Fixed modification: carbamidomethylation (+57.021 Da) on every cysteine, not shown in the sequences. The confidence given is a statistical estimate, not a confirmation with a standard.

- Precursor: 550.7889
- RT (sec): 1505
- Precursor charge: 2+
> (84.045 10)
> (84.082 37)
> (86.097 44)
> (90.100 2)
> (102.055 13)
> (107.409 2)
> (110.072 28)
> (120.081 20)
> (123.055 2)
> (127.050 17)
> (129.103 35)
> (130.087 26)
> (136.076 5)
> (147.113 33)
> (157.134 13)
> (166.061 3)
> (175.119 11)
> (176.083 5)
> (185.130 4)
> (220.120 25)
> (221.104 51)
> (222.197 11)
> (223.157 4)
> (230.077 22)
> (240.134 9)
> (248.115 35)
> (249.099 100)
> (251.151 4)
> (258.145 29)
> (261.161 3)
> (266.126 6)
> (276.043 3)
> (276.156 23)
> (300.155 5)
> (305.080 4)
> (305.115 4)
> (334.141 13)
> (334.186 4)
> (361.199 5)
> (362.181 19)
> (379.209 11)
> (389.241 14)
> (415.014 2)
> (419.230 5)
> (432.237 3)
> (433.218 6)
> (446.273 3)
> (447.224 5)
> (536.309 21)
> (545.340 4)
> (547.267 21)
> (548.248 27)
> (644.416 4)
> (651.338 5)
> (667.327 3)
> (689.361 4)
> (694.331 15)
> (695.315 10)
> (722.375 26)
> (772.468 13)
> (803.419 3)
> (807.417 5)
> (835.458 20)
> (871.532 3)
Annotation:
147.113,y1
276.156,y2
389.241,y3
536.309,y4
651.338,y5
722.375,y6
835.458,y7
266.126,b2
379.209,b3
129.103,y1-H2O
130.087,y1-NH3
258.145,y2-H2O
248.115,b2-H2O
249.099,b2-NH3
361.199,b3-H2O
362.181,b3-NH3
432.237,b4-H2O
433.218,b4-NH3
547.267,b5-H2O
548.248,b5-NH3
694.331,b6-H2O
695.315,b6-NH3
807.417,b7-H2O
157.134,int. IA-CO
185.130,int. IA
223.157,int. HI-CO
251.151,int. HI
261.161,int. FL
300.155,int. IAD
334.141,int. ADF
447.224,int. IADF
84.045,imm(E-H2O)
84.082,imm(K-NH3)
86.097,imm(L/I)
102.055,imm(E)
110.072,imm(H)
120.081,imm(F)
Sequence: QHIADFLEK
Confidence in the match: 0.99
PTMs: none
Mass error: -2.7 ppm
Backbone bonds with an ion: 7 of 8
From protein: Glutamate pyruvate transaminase (SMACR_06144, A0A8S8ZJI5)
Protein positions: 128-136
Species: Sordaria macrospora
Measured neutral mass: 1099.563 Da

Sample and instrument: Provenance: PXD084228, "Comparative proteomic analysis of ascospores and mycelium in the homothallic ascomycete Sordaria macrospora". Sample source (organism): Sordaria macrospora. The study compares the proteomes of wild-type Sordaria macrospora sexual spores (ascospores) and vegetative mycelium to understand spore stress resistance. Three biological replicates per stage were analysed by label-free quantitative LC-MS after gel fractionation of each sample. Sample conditions: genotype: wild type; medium: SWG medium. The enzyme used for digestion was trypsin. Recorded with HCD fragmentation (instrument: Q Exactive HF).